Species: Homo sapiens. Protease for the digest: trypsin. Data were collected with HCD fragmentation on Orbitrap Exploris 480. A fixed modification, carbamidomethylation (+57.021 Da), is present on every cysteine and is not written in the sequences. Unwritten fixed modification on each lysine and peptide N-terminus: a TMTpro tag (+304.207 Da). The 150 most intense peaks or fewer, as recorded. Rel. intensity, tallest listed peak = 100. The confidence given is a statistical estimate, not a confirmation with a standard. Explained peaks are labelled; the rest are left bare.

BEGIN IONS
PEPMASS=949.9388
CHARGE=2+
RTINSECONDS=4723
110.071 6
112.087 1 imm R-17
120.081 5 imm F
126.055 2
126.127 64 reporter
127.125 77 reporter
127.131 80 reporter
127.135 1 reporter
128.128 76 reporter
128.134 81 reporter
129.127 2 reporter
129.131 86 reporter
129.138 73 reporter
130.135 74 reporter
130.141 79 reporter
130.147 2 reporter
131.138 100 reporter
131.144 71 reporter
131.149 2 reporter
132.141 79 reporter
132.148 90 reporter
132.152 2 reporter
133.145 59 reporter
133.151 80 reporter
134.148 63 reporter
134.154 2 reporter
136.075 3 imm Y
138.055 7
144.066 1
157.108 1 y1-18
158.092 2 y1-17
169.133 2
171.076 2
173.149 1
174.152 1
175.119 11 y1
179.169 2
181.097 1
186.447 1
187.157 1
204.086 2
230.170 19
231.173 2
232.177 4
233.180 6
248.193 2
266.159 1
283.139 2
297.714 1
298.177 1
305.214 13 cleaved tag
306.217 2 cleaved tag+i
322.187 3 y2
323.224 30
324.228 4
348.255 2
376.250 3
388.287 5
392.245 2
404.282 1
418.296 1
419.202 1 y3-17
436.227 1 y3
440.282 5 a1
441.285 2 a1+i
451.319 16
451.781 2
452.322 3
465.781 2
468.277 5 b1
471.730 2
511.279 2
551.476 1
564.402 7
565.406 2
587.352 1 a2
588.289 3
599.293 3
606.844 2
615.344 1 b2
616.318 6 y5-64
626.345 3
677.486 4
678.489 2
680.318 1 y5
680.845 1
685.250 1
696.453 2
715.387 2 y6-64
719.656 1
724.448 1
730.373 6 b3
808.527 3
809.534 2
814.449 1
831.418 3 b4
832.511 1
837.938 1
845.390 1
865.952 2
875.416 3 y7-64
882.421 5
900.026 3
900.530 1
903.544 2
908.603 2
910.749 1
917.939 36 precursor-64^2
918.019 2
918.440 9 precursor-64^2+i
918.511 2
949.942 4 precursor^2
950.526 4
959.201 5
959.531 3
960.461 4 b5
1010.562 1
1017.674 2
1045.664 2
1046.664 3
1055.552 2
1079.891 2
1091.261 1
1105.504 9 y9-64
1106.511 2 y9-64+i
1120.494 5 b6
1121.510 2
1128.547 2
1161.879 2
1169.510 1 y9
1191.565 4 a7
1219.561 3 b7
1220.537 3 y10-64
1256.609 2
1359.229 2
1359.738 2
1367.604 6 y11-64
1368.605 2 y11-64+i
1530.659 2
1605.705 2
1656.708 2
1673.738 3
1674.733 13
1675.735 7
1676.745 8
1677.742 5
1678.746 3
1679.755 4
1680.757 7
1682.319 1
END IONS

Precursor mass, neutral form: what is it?
1897.863 Da, where the mass equals 2 times (m/z − 1.00728).

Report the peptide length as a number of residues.
Peptide length = 12 residues.

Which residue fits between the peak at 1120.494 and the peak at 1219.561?
Taking the difference yields 99.067, in agreement with valine (V), residue mass 99.068.

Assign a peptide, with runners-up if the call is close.
YFDTECVPM(+15.99)NFR (99%)

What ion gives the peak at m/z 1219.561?
mz=1219.561; ion=b7; description=the first 7 residues (YFDTECV), charge 1+

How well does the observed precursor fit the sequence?
A theoretical m/z of 949.9404 puts the error at -1.7 ppm.

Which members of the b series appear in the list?
b1, b2, b3, b4, b5, b6 and b7.

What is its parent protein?
Protein Z-dependent protease inhibitor (SERPINA10, Q9UK55), residues 185 to 196.